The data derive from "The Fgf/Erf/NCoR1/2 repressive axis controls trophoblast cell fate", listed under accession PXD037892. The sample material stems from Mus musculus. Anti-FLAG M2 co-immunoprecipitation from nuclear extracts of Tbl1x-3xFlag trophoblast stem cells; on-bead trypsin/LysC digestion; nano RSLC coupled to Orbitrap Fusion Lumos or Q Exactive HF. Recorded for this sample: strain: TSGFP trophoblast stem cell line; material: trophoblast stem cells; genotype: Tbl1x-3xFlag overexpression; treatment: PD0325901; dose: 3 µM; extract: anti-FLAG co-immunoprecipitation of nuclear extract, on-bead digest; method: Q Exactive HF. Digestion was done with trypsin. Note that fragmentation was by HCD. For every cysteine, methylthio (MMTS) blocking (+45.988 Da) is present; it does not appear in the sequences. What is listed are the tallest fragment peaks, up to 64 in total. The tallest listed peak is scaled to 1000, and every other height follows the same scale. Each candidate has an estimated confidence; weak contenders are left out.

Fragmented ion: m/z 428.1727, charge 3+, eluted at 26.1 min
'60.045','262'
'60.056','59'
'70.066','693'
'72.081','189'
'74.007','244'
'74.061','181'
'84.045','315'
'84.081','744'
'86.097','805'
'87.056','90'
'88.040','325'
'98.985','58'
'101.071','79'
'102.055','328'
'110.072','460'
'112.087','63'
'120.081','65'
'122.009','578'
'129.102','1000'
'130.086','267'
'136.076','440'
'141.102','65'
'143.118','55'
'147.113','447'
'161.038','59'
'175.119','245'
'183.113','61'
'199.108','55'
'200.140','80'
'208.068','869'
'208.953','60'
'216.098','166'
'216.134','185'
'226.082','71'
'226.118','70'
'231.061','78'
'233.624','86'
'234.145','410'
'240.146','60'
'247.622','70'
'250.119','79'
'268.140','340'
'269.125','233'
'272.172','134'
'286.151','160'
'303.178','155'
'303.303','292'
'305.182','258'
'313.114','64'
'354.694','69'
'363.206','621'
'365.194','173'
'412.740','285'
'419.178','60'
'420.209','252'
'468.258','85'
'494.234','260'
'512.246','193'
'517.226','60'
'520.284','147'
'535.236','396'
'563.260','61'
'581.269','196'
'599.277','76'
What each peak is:
y1: 147.11
y1^2+: 74.06
y2: 234.15
y3: 305.18
y4: 420.21
y5: 535.24
b2: 286.15
b4: 512.25
b5: 599.28
y1-H2O: 129.10
y1-NH3: 130.09
y2-H2O: 216.13
y5-H2O: 517.23
b2-H2O: 268.14
b2-NH3: 269.13
b3-H2O: 365.19
b4-H2O: 494.23
b4-H2O^2+: 247.62
b5-H2O: 581.27
a1: 102.06
immonium S: 60.05
immonium P: 70.07
immonium E-H2O: 84.05
immonium K-NH3: 84.08
immonium D: 88.04
immonium R-NH3: 112.09
Top hit: ERPESCDDASK
Match confidence: 99%
Other candidates: none
PTMs: only the fixed ones
Molecular formula: C48H79N15O22S2
Intensity explained: 52%
Bond coverage: 8 of 10
From protein: Neuron navigator 1 (Nav1, Q8CH77)
Species: Mus musculus
Precursor neutral mass: 1281.496 Da